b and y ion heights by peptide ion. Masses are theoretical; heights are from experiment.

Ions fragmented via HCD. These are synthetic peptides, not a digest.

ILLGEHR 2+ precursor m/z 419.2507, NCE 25
175.119	37	y1
227.175	347	b2
249.625	8	y4(2+)
306.167	220	y5(2+)
312.178	95	y2
340.259	12	b3
362.709	150	y6(2+)
441.220	24	y3
498.242	357	y4
611.326	999	y5
663.382	3	b6
724.410	196	y6

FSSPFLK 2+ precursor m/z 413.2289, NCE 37
147.113	521	y1
235.108	163	b2
252.663	108	y4(2+)
260.197	999	y2
407.265	325	y3
419.193	276	b4
504.318	951	y4
591.350	317	y5
678.382	418	y6

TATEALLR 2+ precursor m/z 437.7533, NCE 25
173.092	442	b2
175.119	48	y1
274.140	52	b3
288.203	56	y2
301.187	7	y5(2+)
351.711	140	y6(2+)
387.229	11	y7(2+)
401.287	96	y3
403.182	12	b4
472.324	398	y4
474.219	7	b5
587.304	3	b6
601.367	301	y5
702.414	999	y6
773.452	76	y7

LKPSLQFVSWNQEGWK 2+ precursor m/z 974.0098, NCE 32
147.113	338	y1
242.186	200	b2
333.192	89	y2
390.214	333	y3
519.256	220	y4
647.315	126	y5
761.358	301	y6
853.420	437	y14(2+)
917.468	78	y15(2+)
947.437	299	y7
1034.469	999	y8
1133.537	471	y9
1280.606	612	y10
1408.664	243	y11
1521.749	138	y12
1608.781	123	y13
1705.833	302	y14

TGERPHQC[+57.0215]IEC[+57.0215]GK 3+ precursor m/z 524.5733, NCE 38
147.113	667	y1
159.076	233	b2
204.134	802	y2
364.165	999	y3
403.699	210	b7(2+)
483.714	506	b8(2+)
493.208	482	y4
606.292	388	y5
642.800	303	y10(2+)
678.332	887	b6
735.832	392	y12(2+)
766.322	416	y6
806.390	359	b7

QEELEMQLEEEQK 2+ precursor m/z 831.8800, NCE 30
147.113	182	y1
258.108	386	b2
275.171	204	y2
387.151	413	b3
404.214	198	y3
500.235	92	b4
533.257	441	y4
629.278	121	b5
662.299	514	y5
760.318	136	b6
775.383	617	y6
888.377	43	b7
903.442	347	y7
1034.482	999	y8
1163.525	731	y9
1259.546	30	b10
1276.609	257	y10
1405.651	295	y11
1534.694	34	y12

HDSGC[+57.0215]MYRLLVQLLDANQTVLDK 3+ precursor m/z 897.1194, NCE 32
147.113	390	y1
253.093	999	b2
262.140	480	y2
375.224	519	y3
474.292	204	y4
560.737	160	b9(2+)
617.279	433	b10(2+)
666.813	359	b11(2+)
730.842	875	b12(2+)
787.384	647	b13(2+)
888.479	485	y8
901.440	235	b15(2+)
936.958	170	b16(2+)
1003.505	438	y9
1116.589	209	y10
1219.133	275	y21(2+)
1229.674	183	y11
1276.646	164	y22(2+)

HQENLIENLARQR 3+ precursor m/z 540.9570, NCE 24
175.119	40	y1
266.125	185	b2
379.225	152	y6(2+)
443.746	21	y7(2+)
500.288	19	y8(2+)
613.852	80	y10(2+)
622.294	29	b5
659.847	21	b11(2+)
678.373	633	y11(2+)
723.876	25	b12(2+)
742.402	999	y12(2+)
864.421	41	b7

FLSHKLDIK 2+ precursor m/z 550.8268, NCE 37
147.113	835	y1
260.197	999	y2
261.160	188	b2
348.192	20	b3
375.224	87	y3
377.235	97	y6(2+)
420.751	146	y7(2+)
477.293	62	y8(2+)
485.251	119	b4
488.308	230	y4
613.346	183	b5
616.403	279	y5
726.430	85	b6
753.462	132	y6
840.494	402	y7
841.457	441	b7
953.578	38	y8
954.541	43	b8

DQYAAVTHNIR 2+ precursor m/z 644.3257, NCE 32
175.119	70	y1
244.093	999	b2
288.203	32	y2
320.680	34	y5(2+)
370.214	29	y6(2+)
402.246	77	y3
405.733	86	y7(2+)
407.156	289	b3
441.251	100	y8(2+)
478.193	130	b4
522.783	171	y9(2+)
539.305	193	y4
549.230	85	b5
586.812	20	y10(2+)
640.353	559	y5
648.299	21	b6
739.421	435	y6
749.346	9	b7
810.458	700	y7
881.495	706	y8
886.405	5	b8
1000.448	10	b9
1044.558	494	y9
1113.532	6	b10

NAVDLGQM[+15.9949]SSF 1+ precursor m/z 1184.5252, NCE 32
166.086	67	y1
186.087	999	b2
253.118	153	y2
285.156	647	b3
340.150	58	y3
400.183	996	b4
487.186	406	y4
513.267	338	b5
570.288	170	b6
615.244	100	y5
672.266	96	y6
698.347	238	b7
785.350	127	y7
845.382	88	b8
900.377	42	y8

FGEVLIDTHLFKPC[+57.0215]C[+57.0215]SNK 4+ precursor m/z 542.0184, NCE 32
147.113	149	y1
205.097	599	b2
261.156	65	y2
334.140	376	b3
348.188	40	y3
383.155	98	y6(2+)
430.874	29	y10(3+)
433.208	75	b4
447.202	59	y7(2+)
464.557	225	y11(3+)
502.899	125	y12(3+)
508.218	32	y4
520.736	46	y8(2+)
540.594	270	y13(3+)
577.278	122	y9(2+)
578.289	397	y14(3+)
611.311	80	y15(3+)
645.808	237	y10(2+)
668.249	42	y5
673.333	41	y17(3+)
673.654	37	b17(3+)
696.332	415	y11(2+)
753.845	795	y12(2+)
765.302	520	y6
810.387	999	y13(2+)
866.929	751	y14(2+)
893.397	159	y7
916.463	191	y15(2+)
1040.465	190	y8
1153.549	114	y9

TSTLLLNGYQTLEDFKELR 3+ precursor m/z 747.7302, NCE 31
175.119	185	y1
189.087	206	b2
288.203	278	y2
290.135	196	b3
403.219	257	b4
404.222	50	y6(2+)
417.246	140	y3
468.743	27	y7(2+)
516.303	166	b5
525.285	34	y8(2+)
545.341	76	y4
575.809	71	y9(2+)
629.387	39	b6
639.838	147	y10(2+)
692.409	190	y5
721.370	146	y11(2+)
749.880	418	y12(2+)
806.902	935	y13(2+)
863.444	999	y14(2+)
919.986	652	y15(2+)
936.479	357	y7
976.528	204	y16(2+)
1027.052	124	y17(2+)
1049.563	193	y8
1150.610	356	y9
1278.669	204	y10
1441.732	37	y11
1498.754	59	y12
1612.797	51	y13